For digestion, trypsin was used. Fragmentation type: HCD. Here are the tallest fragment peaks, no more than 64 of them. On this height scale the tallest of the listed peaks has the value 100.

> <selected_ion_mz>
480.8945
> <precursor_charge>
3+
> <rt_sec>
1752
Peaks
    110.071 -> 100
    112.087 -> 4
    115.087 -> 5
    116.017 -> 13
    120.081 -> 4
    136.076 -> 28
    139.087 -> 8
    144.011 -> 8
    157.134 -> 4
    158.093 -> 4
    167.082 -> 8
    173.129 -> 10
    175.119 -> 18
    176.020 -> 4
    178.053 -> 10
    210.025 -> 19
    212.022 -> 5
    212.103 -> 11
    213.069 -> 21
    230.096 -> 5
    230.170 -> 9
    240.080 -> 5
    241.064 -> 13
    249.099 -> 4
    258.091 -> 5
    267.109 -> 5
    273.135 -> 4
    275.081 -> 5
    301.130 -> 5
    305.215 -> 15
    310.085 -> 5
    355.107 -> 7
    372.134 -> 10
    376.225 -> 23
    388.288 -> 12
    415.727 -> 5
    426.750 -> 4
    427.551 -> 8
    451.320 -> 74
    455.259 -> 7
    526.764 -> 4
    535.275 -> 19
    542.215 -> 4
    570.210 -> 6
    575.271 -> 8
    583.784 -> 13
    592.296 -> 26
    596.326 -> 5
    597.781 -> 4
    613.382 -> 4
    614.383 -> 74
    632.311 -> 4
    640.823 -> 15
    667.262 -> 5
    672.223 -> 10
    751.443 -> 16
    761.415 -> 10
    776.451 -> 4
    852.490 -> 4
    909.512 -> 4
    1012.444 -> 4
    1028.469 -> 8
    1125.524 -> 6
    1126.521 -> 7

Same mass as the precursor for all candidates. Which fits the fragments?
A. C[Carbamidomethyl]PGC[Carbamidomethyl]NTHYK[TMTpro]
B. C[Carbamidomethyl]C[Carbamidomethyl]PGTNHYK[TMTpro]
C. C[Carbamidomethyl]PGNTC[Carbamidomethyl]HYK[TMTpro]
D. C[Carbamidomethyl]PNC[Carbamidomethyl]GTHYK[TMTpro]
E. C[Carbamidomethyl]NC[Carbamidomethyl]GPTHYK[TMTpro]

D, peptide C[Carbamidomethyl]PNC[Carbamidomethyl]GTHYK[TMTpro]. b and y ion matches: 9 for A, 5 for B, 7 for C, 13 for D and 8 for E.

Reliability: high
What each peak is: 451.320 is y1, 614.383 is y2, 751.443 is y3, 376.225 is y3++, 852.490 is y4, 426.750 is y4++, 909.512 is y5, 455.259 is y5++, 535.275 is y6++, 592.296 is y7++, 640.823 is y8++, 427.551 is y8+++, 258.091 is b2, 372.134 is b3, 526.764 is y6-NH3++, 583.784 is y7-NH3++, 632.311 is y8-NH3++, 240.080 is b2-H2O, 355.107 is b3-NH3, 672.223 is b6-H2O, 230.096 is a2, 212.103 is internal PN, 273.135 is internal HY-CO, 275.081 is internal NC[Carbamidomethyl], 301.130 is internal HY, 667.262 is internal PNC[Carbamidomethyl]GTH, 110.071 is imm. H, 136.076 is imm. Y, 305.215 is whole tag